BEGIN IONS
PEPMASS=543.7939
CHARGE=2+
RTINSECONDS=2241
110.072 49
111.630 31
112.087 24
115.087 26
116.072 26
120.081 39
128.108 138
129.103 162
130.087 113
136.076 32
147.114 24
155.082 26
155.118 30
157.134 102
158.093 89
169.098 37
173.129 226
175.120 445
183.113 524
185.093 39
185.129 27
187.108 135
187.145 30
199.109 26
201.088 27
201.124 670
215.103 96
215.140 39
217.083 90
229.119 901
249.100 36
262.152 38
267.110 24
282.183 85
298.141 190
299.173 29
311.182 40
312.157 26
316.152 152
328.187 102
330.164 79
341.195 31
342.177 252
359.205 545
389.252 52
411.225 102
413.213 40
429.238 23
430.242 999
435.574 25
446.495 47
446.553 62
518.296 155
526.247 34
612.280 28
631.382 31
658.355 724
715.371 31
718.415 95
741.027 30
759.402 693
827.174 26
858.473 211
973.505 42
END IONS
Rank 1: LDVTDIAPSR
Reliability: secure
PTMs: none
Molecular formula: C46H79N13O17
Calculated mass: 1085.5717 Da
Precursor mass error: +1.4 ppm
Cleavages seen: 8 of 9
Species: Homo sapiens
Explained peaks: imm. R-NH3 112.09, internal IA-CO 157.13, y1-NH3 158.09, internal AP 169.10, y1 175.12, internal PS 185.09, internal IA 185.13, internal DV-CO 187.11, a2 201.12, internal DV 215.10, internal TD 217.08, b2 229.12, y2 262.15, internal IAP 282.18, internal DVT-H2O 298.14, internal DVT 316.15, b3 328.19, y3-H2O 341.20, y3-NH3 342.18, y3 359.21, b4-H2O 411.23, y4-NH3 413.21, b4 429.24, y4 430.24, y6 658.36, y7 759.40, y8 858.47, y9 973.51

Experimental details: In terms of species, the sample is from Homo sapiens. Fragmentation = HCD.